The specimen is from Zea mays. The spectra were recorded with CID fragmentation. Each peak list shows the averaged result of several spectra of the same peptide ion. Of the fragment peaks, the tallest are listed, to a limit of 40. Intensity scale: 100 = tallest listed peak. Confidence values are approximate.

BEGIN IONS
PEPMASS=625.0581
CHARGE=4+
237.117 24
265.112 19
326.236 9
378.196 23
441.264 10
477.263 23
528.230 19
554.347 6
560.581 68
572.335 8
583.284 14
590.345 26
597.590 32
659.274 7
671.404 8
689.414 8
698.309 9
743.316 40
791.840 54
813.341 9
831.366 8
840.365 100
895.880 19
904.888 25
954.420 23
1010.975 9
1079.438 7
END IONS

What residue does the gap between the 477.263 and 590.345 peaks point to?
A difference of 113.082 is observed; it matches leucine or isoleucine (L/I), residue mass 113.084.

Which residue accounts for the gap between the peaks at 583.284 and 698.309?
The residue matching the gap of 115.025 is aspartate (D), residue mass 115.027.

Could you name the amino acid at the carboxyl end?
R (arginine).

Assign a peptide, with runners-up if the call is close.
TYIVLVEPPPAHTHEDDEAAHR
Est. probability: 99%

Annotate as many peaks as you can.
y15 2+ at 840.365 | y15 3+ at 560.581 | y14 2+ at 791.840 | y13 2+ at 743.316 | b5 at 590.345 | y16 2+ at 904.888 | a2 at 237.117 | b3 at 378.196 | b4 at 477.263 | y17 2+ at 954.420 | b2 at 265.112 | y14 3+ at 528.230 | y16-H2O 2+ at 895.880 | y5 at 583.284 | int. VLVE at 441.264 | y7 at 813.341 | int. IVL at 326.236 | y6 at 698.309 | y15-H2O 2+ at 831.366 | b6 at 689.414 | b6-H2O at 671.404 | b5-H2O at 572.335 | y11 2+ at 659.274 | y9 at 1079.438

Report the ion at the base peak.
What appears at m/z 840.365 is y15 2+, namely the last 15 residues (PPPAHTHEDDEAAHR), charge 2+.

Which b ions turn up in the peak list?
b2, b3, b4, b5 and b6.

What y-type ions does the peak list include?
y5, y6, y7, y9, y11, y13, y14, y15, y16 and y17.